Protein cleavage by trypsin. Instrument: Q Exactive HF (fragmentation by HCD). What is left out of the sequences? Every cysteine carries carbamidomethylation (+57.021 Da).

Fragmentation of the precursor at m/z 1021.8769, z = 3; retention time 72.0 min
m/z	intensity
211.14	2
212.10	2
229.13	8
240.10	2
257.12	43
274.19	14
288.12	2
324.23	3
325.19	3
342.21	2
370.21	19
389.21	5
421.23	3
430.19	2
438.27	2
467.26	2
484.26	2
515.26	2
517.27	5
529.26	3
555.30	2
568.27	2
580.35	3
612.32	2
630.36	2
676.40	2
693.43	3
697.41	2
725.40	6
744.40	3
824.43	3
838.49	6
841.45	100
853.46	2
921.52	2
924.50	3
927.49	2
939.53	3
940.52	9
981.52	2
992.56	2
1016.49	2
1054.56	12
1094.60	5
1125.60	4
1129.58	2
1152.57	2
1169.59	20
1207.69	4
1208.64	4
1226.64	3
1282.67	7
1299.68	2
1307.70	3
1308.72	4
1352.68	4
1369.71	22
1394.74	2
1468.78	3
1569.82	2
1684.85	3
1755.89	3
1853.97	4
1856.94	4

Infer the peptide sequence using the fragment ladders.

The precursor's neutral mass is 3062.609 Da, given m/z 1021.8769 and charge 3+.

y series, C-terminal end first, starting from the mass of water plus a proton (19.018):
y2 274.19: +255.17 = maybe R + V; order not shown
y3 389.21: +115.02 = D
y4 517.27: +128.06 = Q
y5 630.36: +113.09 = L/I
y6 744.40: +114.04 = N
y7 841.45: +97.05 = P
y8 940.52: +99.07 = V
y9 1054.56: +114.04 = N
y10 1169.59: +115.03 = D
y11 1282.67: +113.08 = L/I
y12 1369.71: +87.04 = S
y13 1468.78: +99.07 = V
y14 1569.82: +101.04 = T
y15 1684.85: +115.03 = D
y16 1755.89: +71.04 = A
y17 1856.94: +101.05 = T
Last y -> MH+ (whole peptide): 1206.68 = a gap (residues unknown)

b series, reading in from the N-terminus, initial value a proton (1.007):
b ion 257.12: +256.11 = maybe Q + Q
b ion 370.21: +113.09 = L/I
b ion 467.26: +97.05 = P
b ion 580.35: +113.09 = L/I
b ion 693.43: +113.08 = L/I
b ion 853.46: +160.03 = C(+57.02)
b ion 924.50: +71.04 = A
b ion 981.52: +57.02 = G
b ion 1094.60: +113.08 = L/I
b ion 1207.69: +113.09 = L/I

Result: <gap 256.11>LPLLCAGLLTADTVSLDNVPNLQD<gap 255.17>, incomplete where a mass is shown. Each L may be isoleucine.

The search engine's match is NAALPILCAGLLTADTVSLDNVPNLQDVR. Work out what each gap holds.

Gap 256.11 -> NAA (256.117)
Gap 255.17 -> VR (255.170)
Total: 3062.607 Da calculated, 3062.609 Da from the precursor.

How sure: 99%
Ions assigned: 274.19 (y2 +VR), 389.21 (y3 +D), 517.27 (y4 +Q), 630.36 (y5 +L), 744.40 (y6 +N), 841.45 (y7 +P), 421.23 (y7(2+)), 940.52 (y8 +V), 1054.56 (y9 +N), 1169.59 (y10 +D), 1282.67 (y11 +L), 1369.71 (y12 +S), 1468.78 (y13 +V), 1569.82 (y14 +T), 1684.85 (y15 +D), 1755.89 (y16 +A), 1856.94 (y17 +T), 257.12 (b3 +NAA), 370.21 (b4 +L), 467.26 (b5 +P), 580.35 (b6 +I), 693.43 (b7 +L), 853.46 (b8 +C), 924.50 (b9 +A), 981.52 (b10 +G), 1094.60 (b11 +L), 1207.69 (b12 +L), 824.43 (y7-NH3), 1152.57 (y10-NH3), 1352.68 (y12-NH3), 240.10 (b3-NH3), 676.40 (b7-NH3), 229.13 (a3), 342.21 (a4), 211.14 (int(LP)), 212.10 (int(PN)), 288.12 (int(TAD)), 324.23 (int(LPI)), 325.19 (int(PNL)), 430.19 (int(SLDN)), 555.30 (int(PILCA)), 568.27 (int(PNLQD)), 612.32 (int(PILCAG))